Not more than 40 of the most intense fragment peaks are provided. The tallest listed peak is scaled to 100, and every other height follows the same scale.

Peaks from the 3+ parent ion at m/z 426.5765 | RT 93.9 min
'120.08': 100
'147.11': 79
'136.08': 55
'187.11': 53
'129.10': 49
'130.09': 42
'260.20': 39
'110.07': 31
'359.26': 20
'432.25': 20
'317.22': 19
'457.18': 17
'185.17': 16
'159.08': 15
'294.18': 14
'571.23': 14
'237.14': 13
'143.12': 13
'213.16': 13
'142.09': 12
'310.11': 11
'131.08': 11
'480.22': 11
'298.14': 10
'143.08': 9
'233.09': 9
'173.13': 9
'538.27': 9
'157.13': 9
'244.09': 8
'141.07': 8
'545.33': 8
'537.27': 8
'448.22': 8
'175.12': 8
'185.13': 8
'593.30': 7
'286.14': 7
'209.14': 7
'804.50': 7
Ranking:
1. TGEK[Carboxymethyl]FNAIVLK [0.70]
Matched peaks: 120.08 imm(F); 147.11 y1; 129.10 y1-H2O; 130.09 y1-NH3; 260.20 y2; 359.26 y3; 159.08 b2; 131.08 a2; 141.07 b2-H2O; 448.22 int K[Carboxymethyl]FN; 804.50 y7

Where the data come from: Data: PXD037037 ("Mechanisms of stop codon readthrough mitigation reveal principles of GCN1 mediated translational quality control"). Species listed for the study: Caenorhabditis elegans and Homo sapiens. The peptides result from digestion with trypsin. Instrument = Q Exactive HF; fragmentation = HCD.